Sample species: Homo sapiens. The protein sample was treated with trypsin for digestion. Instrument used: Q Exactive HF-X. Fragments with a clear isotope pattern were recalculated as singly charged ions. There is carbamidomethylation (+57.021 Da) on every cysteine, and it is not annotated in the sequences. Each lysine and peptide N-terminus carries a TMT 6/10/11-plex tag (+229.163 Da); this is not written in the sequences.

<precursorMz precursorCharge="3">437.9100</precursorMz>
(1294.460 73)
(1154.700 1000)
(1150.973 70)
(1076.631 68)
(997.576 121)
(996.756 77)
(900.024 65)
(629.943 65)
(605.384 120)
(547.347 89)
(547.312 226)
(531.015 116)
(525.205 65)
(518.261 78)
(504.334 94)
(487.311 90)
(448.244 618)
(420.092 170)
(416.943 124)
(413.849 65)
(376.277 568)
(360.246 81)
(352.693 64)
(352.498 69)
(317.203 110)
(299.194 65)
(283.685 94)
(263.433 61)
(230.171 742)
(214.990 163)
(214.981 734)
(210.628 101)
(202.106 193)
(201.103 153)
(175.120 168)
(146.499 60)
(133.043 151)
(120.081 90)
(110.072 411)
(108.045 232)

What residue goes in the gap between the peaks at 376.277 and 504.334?
Between the peaks lies a gap of 128.057, matching glutamine (Q), for which the residue mass is 128.059.

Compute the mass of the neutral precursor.
A neutral mass of 1310.708 Da follows from (m/z − 1.00728) × 3.

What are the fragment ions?
376.277 y1; 504.334 y2; 605.384 y3; 317.203 b1; 448.244 b2; 547.312 b3; 487.311 y2-NH3; 133.043 imm(C(cam)); 230.171 whole tag

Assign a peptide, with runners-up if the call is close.
1) SMVCTQK	very strong

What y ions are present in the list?
y1, y2 and y3.

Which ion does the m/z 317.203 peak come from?
The m/z 317.203 peak is b1, meaning the first residue (S), charge 1+.